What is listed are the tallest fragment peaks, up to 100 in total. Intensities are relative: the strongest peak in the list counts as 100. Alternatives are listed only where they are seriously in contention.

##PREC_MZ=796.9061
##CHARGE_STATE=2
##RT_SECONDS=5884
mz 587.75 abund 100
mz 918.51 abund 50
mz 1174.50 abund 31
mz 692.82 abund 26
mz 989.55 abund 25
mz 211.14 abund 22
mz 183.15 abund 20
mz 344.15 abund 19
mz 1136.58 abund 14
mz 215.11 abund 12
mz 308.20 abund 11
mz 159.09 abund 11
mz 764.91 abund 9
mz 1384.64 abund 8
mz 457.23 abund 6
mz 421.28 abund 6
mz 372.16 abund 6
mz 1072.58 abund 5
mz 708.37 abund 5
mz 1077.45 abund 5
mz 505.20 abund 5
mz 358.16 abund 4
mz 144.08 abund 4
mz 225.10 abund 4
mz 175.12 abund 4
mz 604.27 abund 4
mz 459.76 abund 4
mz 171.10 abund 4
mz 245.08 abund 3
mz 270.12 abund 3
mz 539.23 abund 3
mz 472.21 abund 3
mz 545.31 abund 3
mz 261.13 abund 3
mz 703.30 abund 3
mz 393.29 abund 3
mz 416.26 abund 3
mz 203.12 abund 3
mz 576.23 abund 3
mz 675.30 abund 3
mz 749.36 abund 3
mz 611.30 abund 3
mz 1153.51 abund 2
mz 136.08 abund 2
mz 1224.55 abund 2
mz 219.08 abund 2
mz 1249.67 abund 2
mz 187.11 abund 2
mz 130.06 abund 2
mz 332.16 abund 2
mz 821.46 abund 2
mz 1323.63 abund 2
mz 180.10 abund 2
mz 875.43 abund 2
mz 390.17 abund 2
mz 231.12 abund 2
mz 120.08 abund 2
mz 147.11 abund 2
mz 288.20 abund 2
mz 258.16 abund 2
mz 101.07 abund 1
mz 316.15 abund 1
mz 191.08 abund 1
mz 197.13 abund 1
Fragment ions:
175.12: y(1)
288.20: y(2)
416.26: y(3)
545.31: y(4)
708.37: y(5)
821.46: y(6)
918.51: y(7)
459.76: y(7)++
989.55: y(8)
1136.58: y(9)
1249.67: y(10)
344.15: b(3)
457.23: b(4)
604.27: b(5)
675.30: b(6)
1072.58: y(9)-CH4SO
611.30: b(6)-CH4SO
187.11: a(2)
316.15: a(3)
764.91: precursor-CH4SO++
332.16: int LM[+15.9949]A
358.16: int DEL
372.16: int ELM[+15.9949]-H2O
390.17: int ELM[+15.9949]
505.20: int DELM[+15.9949]
101.07: imm(Q)
136.08: imm(Y)
Proposed peptide: VDELM[+15.9949]APIYEQLR 99%
PTMs: oxidation on M5
Mass error: +3.8 ppm
Bonds covered: 10 of 12
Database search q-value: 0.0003
Protein: Ubiquitin carboxyl-terminal hydrolase (HPBE_LOCUS12333, A0A3P8CUZ9)
Species: Heligmosomoides polygyrus
Observed mass: 1591.798 Da

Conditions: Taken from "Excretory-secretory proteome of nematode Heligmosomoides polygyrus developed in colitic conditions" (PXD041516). Organism: Heligmosomoides polygyrus bakeri. Experimental condition: material: excretory-secretory products; time: L4 stage (6 days post infection). Proteins were cut into peptides with trypsin. The measurements were made on LTQ Orbitrap Elite.